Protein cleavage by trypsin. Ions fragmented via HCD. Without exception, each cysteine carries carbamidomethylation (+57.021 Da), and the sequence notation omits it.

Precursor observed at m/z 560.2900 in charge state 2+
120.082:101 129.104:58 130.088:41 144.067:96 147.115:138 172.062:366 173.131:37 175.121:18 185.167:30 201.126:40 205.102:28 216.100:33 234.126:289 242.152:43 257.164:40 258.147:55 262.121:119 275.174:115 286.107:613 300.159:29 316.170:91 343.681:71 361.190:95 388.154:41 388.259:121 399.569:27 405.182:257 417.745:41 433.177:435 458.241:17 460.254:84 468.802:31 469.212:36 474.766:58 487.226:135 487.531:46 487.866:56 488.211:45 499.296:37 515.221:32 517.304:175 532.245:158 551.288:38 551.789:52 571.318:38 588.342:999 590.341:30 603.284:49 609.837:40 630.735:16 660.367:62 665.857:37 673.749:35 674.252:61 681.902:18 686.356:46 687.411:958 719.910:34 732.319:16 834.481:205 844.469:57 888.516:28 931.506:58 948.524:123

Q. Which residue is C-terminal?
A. Lysine (K)

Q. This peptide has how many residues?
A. It has 9 residues.

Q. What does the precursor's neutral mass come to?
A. Take the m/z, subtract 1.00728, multiply what remains by 2, and you get 1118.565 Da.

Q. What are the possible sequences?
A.
#1 (+42.01)-ENFVAEIQK	0.99

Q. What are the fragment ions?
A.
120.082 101 imm(F)
129.104 58 y1-H2O+
130.088 41 y1-NH3+
144.067 96 a1+
147.115 138 y1+
172.062 366 b1+
173.131 37 none
175.121 18 none
185.167 30 none
201.126 40 none
205.102 28 none
216.100 33 none
234.126 289 NF-CO internal
242.152 43 IQ internal
257.164 40 y2-H2O+
258.147 55 y2-NH3+
262.121 119 NF internal
275.174 115 y2+
286.107 613 b2+
300.159 29 VAE internal
316.170 91 none
343.681 71 none
361.190 95 NFV internal
388.154 41 none
388.259 121 y3+
399.569 27 none
405.182 257 a3+
417.745 41 y7++
433.177 435 b3+
458.241 17 none
460.254 84 none
468.802 31 none
469.212 36 none
474.766 58 y8++
487.226 135 none
487.531 46 none
487.866 56 none
488.211 45 none
499.296 37 y4-H2O+
515.221 32 b4-NH3+
517.304 175 y4+
532.245 158 b4+
551.288 38 prec-H2O++
551.789 52 prec-H2O++ isotope
571.318 38 y5-NH3+
588.342 999 y5+
590.341 30 none
603.284 49 b5+
609.837 40 none
630.735 16 none
660.367 62 none
665.857 37 none
673.749 35 none
674.252 61 none
681.902 18 none
686.356 46 none
687.411 958 y6+
719.910 34 none
732.319 16 none
834.481 205 y7+
844.469 57 none
888.516 28 none
931.506 58 y8-NH3+
948.524 123 y8+